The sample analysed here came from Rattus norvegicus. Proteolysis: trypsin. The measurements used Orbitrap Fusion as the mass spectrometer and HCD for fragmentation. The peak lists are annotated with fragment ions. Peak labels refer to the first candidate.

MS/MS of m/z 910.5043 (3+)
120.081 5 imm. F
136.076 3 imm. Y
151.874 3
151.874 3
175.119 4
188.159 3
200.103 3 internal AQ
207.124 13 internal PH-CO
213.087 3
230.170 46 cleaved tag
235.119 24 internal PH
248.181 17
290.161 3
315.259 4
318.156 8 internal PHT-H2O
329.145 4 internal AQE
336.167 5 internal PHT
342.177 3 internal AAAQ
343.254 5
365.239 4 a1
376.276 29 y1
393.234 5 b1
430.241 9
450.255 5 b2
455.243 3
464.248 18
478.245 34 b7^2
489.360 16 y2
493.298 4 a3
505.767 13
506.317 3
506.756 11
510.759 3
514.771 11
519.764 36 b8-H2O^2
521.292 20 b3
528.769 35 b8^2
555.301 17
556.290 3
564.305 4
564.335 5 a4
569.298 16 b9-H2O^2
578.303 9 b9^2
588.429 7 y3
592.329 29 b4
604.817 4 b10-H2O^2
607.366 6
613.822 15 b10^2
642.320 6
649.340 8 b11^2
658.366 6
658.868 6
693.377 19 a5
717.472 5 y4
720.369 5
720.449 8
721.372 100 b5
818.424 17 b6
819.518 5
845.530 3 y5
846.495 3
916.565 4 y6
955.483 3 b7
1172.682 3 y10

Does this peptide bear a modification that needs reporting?
Yes. To report: a TMT 6/10/11-plex tag on the N-terminus and a TMT 6/10/11-plex tag on K23.

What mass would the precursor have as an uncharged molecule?
By the relation M = (m/z − 1.00728) × 3, M is 2728.491 Da.

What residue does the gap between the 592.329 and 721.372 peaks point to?
Observed 129.043, residue mass 129.043, matched to glutamate (E).

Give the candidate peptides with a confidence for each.
#1 [TMT6plex]-YGAAEPHTVAAFLGGAAAQEVIK[TMT6plex] [confident]

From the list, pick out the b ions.
b1, b2, b3, b4, b5, b6, b7, b8, b9, b10 and b11.

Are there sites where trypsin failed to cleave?
It has none.